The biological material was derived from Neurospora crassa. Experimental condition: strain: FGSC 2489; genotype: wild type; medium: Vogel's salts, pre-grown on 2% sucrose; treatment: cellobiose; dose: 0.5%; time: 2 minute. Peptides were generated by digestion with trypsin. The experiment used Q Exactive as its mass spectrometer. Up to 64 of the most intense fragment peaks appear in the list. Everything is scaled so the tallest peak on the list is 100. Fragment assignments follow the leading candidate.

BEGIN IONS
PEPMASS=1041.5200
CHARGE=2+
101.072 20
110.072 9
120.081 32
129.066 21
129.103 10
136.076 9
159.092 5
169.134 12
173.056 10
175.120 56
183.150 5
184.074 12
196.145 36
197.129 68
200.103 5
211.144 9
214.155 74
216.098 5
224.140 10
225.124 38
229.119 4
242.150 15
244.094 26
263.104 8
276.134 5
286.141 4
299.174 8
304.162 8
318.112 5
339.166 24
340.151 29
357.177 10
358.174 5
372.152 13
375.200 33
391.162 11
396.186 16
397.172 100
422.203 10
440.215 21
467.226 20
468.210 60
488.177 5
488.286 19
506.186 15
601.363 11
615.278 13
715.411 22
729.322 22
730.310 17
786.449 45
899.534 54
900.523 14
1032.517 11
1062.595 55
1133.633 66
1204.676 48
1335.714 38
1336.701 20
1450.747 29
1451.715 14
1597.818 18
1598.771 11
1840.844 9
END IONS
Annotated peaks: 397.17 is b4-NH3; 214.16 is a2; 1133.63 is y10; 468.21 is b5-NH3; 175.12 is y1; 1062.60 is y9; 899.53 is y8; 1204.68 is y11; 786.45 is y7; 225.12 is b2-NH3; 1335.71 is y12; 375.20 is y3; 120.08 is immonium F; 340.15 is b3-NH3; 1450.75 is y13; 244.09 is DGA internal; 339.17 is b3-H2O; 729.32 is b7-H2O; 715.41 is y6; 129.07 is GA internal; 467.23 is b5-H2O; 101.07 is a1; 488.29 is y4; 1597.82 is y14; 730.31 is b7-NH3; 396.19 is b4-H2O; 242.15 is b2; 615.28 is b6-NH3; 601.36 is y5; 1032.52 is prec-H2O++; 391.16 is DGAF internal; 173.06 is DG internal; 224.14 is b2-H2O; 357.18 is b3; 136.08 is immonium Y; 299.17 is LAN internal; 304.16 is y2; 263.10 is FD internal; 276.13 is GAF internal; 318.11 is DMA internal; 358.17 is y3-NH3; 229.12 is ID internal; 286.14 is IDG internal
Proposed peptides: {"QIDGAFDMAAYLANLIAER": "99%"}
Monoisotopic mass: 2081.0252 Da
Precursor error: +0.1 ppm
Intensity explained: 79%
Backbone bonds with an ion: 16 of 18
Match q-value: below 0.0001
Protein: Glutamate decarboxylase (NCU06112, Q7S5H6)
Location: 435-453
Species: Neurospora crassa
Observed mass: 2081.025 Da